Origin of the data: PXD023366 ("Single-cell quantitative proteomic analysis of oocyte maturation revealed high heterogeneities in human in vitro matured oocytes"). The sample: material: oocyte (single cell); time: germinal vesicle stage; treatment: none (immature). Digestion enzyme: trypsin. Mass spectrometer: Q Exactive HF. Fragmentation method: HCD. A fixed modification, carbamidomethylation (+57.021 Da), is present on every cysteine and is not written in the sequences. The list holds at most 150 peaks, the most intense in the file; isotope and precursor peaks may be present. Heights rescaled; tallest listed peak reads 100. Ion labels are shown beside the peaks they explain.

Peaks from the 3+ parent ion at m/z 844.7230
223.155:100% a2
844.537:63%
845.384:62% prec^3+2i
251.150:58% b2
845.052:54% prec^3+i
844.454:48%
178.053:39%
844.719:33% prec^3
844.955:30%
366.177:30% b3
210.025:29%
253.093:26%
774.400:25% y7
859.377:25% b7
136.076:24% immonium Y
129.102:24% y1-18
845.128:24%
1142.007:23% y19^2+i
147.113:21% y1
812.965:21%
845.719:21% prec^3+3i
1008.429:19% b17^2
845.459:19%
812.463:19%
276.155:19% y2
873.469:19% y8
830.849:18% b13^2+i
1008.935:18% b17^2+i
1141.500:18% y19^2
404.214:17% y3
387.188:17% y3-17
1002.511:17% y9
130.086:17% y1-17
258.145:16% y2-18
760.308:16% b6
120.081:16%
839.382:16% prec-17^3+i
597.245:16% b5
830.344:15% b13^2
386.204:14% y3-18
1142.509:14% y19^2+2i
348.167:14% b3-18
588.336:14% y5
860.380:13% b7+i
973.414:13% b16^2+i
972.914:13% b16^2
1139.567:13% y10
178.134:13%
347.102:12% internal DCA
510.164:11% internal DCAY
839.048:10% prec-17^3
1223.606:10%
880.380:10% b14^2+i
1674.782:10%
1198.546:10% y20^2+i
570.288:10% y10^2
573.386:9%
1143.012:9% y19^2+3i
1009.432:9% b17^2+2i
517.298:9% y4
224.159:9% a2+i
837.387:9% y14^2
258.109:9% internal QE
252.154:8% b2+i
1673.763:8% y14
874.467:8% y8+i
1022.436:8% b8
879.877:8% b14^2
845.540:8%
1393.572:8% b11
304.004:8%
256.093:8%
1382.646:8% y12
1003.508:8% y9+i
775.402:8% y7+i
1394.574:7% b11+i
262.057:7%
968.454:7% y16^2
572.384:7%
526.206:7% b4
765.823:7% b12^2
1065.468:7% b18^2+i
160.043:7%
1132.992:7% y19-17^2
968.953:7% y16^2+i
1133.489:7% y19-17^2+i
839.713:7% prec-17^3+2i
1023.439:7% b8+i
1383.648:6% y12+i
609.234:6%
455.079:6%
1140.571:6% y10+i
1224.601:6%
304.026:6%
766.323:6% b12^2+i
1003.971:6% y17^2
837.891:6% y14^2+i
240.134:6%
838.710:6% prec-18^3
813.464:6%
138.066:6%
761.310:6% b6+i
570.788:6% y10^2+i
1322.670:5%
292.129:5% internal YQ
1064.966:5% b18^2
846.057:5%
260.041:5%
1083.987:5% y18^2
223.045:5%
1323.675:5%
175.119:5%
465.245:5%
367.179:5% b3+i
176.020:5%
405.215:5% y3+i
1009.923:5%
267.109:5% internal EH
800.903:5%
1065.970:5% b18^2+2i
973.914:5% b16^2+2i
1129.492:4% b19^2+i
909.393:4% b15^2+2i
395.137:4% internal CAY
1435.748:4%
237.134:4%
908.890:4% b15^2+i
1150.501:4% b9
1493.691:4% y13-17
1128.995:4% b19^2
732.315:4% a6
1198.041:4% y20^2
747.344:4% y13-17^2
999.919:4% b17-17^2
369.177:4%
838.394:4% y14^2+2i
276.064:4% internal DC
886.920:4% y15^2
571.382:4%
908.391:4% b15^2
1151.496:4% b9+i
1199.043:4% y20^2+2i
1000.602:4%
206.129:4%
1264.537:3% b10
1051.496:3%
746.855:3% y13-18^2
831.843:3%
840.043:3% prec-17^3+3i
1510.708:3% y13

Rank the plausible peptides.
HIDCAYVYQNEHEVGEAIQEK
Match confidence: 0.99

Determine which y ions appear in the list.
y1, y2, y3, y4, y5, y7, y8, y9, y10, y12, y13, y14, y15, y16, y17, y18, y19 and y20.

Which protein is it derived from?
Aldo-keto reductase family 1 member B10 (AKR1B10, O60218), residues 42 to 62.